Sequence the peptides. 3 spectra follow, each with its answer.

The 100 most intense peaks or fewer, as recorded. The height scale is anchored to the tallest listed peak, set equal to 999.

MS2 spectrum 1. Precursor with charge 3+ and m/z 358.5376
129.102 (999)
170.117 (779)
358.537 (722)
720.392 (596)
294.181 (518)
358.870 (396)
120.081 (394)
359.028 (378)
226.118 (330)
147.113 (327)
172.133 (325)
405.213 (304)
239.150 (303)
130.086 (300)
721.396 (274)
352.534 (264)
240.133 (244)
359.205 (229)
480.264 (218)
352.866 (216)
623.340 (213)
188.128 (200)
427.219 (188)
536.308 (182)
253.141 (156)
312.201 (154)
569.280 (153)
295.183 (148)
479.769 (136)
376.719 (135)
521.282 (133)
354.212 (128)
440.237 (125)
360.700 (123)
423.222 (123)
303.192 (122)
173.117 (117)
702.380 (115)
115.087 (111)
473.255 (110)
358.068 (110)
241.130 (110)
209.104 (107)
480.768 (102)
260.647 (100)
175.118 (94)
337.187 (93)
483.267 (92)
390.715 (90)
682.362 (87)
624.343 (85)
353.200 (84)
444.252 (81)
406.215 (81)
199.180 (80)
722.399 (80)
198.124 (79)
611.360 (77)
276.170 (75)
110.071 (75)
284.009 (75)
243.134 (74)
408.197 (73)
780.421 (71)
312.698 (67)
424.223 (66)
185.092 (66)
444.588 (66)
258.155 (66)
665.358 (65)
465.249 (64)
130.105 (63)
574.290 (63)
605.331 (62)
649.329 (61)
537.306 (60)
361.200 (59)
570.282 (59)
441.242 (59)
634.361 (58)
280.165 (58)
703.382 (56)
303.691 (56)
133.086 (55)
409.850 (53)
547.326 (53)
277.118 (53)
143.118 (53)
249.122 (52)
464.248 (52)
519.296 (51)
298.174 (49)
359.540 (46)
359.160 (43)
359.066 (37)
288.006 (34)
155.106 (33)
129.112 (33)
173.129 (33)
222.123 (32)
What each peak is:
y1-H2O: 129.102
prec^3: 358.537
y6: 720.392
y2: 294.181
prec^3 isotope: 358.870
immonium F: 120.081
b2: 226.118
y1: 147.113
y3-H2O: 405.213
y1-NH3: 130.086
y6 isotope: 721.396
prec-H2O^3: 352.534
y8-NH3^2: 480.264
prec-H2O^3 isotope: 352.866
y5: 623.340
internal-PSLE: 427.219
y4: 536.308
y2 isotope: 295.183
y8-H2O^2: 479.769
b3: 354.212
y6^2: 360.700
y3: 423.222
y6-H2O: 702.380
y8-NH3^2 isotope: 480.768
b5-H2O^2: 260.647
b3-NH3: 337.187
b7^2: 390.715
y5 isotope: 624.343
prec-H2O^3 2nd isotope: 353.200
y3-H2O isotope: 406.215
y6 2nd isotope: 722.399
a2: 198.124
y2-H2O: 276.170
internal-LE: 243.134
b7: 780.421
y3 isotope: 424.223
internal-PS: 185.092
y1-H2O isotope: 130.105
internal-PSLEF: 574.290
y5-H2O: 605.331
prec^2: 537.306
y6^2 isotope: 361.200
internal-QKPS: 441.242
b6-NH3: 634.361
internal-PSL-H2O: 280.165
y6-H2O isotope: 703.382
internal-EF: 277.118
internal-EF-CO: 249.122
b8^2: 464.248
internal-PSL: 298.174
Shortlist: {"PQKPSLEFK": 0.99}
Chemical formula: C50H80N12O14

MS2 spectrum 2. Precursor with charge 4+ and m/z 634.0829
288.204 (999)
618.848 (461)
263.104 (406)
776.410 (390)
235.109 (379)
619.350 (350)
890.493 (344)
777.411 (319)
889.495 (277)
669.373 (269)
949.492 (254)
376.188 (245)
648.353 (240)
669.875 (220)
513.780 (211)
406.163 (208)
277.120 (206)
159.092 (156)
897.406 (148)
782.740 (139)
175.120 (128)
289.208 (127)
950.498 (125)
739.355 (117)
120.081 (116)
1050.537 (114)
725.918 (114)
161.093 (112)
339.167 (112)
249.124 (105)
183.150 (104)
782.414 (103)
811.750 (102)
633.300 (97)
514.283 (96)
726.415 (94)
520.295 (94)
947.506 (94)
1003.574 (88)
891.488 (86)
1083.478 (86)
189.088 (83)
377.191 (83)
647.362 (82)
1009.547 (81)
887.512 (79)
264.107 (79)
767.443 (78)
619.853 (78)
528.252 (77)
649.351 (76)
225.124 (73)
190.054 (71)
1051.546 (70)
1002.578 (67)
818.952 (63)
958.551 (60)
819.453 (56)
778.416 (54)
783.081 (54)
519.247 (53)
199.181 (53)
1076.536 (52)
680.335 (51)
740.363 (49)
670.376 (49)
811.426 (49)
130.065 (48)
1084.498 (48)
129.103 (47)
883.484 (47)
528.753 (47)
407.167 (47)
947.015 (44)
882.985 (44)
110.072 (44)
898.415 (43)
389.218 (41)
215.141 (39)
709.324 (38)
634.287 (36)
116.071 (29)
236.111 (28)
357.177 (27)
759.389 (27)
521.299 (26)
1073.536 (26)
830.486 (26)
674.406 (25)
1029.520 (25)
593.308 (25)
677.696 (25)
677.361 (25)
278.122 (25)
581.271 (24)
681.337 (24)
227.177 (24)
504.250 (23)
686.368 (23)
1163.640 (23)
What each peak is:
y2: 288.204
y10^2: 618.848
y10^2 isotope: 619.350
y11^2: 669.373
y11^2 isotope: 669.875
y8^2: 513.780
immonium W: 159.092
b8: 897.406
y1: 175.120
y2 isotope: 289.208
internal-PSRPWD: 739.355
y12^2: 725.918
a2: 161.093
y19^3: 782.414
y8^2 isotope: 514.283
y12^2 isotope: 726.415
b9: 1083.478
b2: 189.088
y10^2 2nd isotope: 619.853
y13^2: 818.952
y13^2 isotope: 819.453
internal-PSRPWD isotope: 740.363
y11^2 2nd isotope: 670.376
y20^3: 811.426
y14^2 isotope: 883.484
y15^2: 947.015
y14^2: 882.985
immonium H: 110.072
b8 isotope: 898.415
y16^3 isotope: 677.696
y16^3: 677.361
y5: 686.368
Shortlist: {"TSDSLHQQWLTPIPSRPWDLR": 0.99}
Chemical formula: C114H173N33O33

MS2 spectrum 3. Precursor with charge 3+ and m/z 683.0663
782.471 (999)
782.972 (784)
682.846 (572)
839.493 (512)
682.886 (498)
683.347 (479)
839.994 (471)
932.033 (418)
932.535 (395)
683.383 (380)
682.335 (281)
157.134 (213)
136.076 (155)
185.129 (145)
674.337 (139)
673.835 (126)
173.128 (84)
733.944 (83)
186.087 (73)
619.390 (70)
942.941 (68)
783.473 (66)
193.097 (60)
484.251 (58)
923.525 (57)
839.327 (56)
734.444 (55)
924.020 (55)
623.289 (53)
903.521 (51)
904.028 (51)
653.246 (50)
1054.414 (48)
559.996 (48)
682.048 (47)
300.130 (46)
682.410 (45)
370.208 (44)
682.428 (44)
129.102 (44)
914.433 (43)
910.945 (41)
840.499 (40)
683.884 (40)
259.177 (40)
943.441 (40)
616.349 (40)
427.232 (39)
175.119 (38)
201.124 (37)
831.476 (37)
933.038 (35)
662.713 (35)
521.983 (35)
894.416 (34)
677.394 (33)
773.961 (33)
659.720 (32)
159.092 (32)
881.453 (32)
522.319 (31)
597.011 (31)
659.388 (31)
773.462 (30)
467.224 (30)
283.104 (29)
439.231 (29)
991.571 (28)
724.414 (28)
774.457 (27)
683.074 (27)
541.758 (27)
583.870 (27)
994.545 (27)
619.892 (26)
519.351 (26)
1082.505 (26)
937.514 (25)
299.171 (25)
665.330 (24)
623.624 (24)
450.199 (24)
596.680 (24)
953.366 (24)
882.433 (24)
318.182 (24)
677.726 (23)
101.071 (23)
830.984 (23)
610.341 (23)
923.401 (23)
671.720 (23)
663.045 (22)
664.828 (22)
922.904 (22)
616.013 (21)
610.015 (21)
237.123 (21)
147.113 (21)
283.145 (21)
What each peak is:
y14^2: 782.471
y14^2 isotope: 782.972
y15^2: 839.493
y15^2 isotope: 839.994
y17^2: 932.033
y17^2 isotope: 932.535
a2: 157.134
b2: 185.129
y13^2: 733.944
internal-GQ: 186.087
y11^2: 619.390
y14^2 2nd isotope: 783.473
b5: 484.251
y17-NH3^2: 923.525
y13^2 isotope: 734.444
y17-NH3^2 isotope: 924.020
y16^2: 903.521
y16^2 isotope: 904.028
internal-GQN: 300.130
b4: 370.208
y15^2 2nd isotope: 840.499
y1: 175.119
y17^2 2nd isotope: 933.038
prec-NH3^3: 677.394
y14-NH3^2: 773.961
y18^3 isotope: 659.720
b9: 881.453
y18^3: 659.388
y14-H2O^2: 773.462
b5-NH3: 467.224
y14-NH3^2 isotope: 774.457
y10^2: 583.870
y11^2 isotope: 619.892
y9^2: 519.351
internal-LGQ: 299.171
b7-NH3: 665.330
prec-NH3^3 isotope: 677.726
immonium Q: 101.071
y15-NH3^2: 830.984
Shortlist: {"ALGQNPTQAEVLRVLGKPR": 0.99}
Chemical formula: C89H155N29O26

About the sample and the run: In terms of species, the sample is from Homo sapiens. Proteolytic enzyme: trypsin. Which fragmentation method? HCD.